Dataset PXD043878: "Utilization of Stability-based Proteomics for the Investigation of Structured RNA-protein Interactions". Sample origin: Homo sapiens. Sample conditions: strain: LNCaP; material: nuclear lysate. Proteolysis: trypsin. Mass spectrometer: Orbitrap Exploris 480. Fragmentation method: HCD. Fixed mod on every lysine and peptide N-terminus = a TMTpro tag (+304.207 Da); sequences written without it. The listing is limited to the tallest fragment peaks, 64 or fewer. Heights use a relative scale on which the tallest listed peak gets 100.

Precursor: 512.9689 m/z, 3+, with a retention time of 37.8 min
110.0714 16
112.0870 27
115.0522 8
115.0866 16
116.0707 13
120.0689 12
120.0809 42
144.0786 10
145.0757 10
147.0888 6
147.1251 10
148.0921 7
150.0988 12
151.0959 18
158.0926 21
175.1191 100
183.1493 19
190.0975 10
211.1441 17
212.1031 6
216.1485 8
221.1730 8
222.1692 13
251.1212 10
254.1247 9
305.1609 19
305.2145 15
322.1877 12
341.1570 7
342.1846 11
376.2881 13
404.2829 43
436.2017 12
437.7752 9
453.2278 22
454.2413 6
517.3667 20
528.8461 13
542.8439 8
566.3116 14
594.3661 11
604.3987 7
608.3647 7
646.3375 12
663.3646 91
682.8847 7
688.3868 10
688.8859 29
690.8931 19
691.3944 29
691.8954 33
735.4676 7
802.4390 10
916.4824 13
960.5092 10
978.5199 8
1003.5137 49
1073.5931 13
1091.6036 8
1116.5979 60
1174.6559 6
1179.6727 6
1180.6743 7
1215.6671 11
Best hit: VLSNRPIMFR
Probability correct: 0.99
Mass error: -5.3 ppm
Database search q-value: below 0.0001
Residues whose order the peaks leave open: N4-R5
Marked peaks: [(175.1191, "y(1)"), (663.3646, "y(5)"), (1116.5979, "y(9)-NH3"), (1003.5137, "y(8)-NH3"), (404.2829, "b(1)"), (120.0809, "imm F"), (112.0870, "imm R-NH3"), (453.2278, "y(3)"), (158.0926, "y(1)-NH3"), (517.3667, "b(2)"), (305.1609, "y(2)-NH3"), (183.1493, "PI-CO internal"), (211.1441, "PI internal"), (305.2145, "cleaved tag"), (566.3116, "y(4)"), (916.4824, "y(7)-NH3"), (376.2881, "a(1)"), (436.2017, "y(3)-NH3"), (646.3375, "y(5)-NH3"), (322.1877, "y(2)"), (342.1846, "PIM internal"), (802.4390, "y(6)-NH3"), (437.7752, "b(5)^2"), (542.8439, "b(7)^2"), (604.3987, "b(3)"), (608.3647, "b(8)^2")]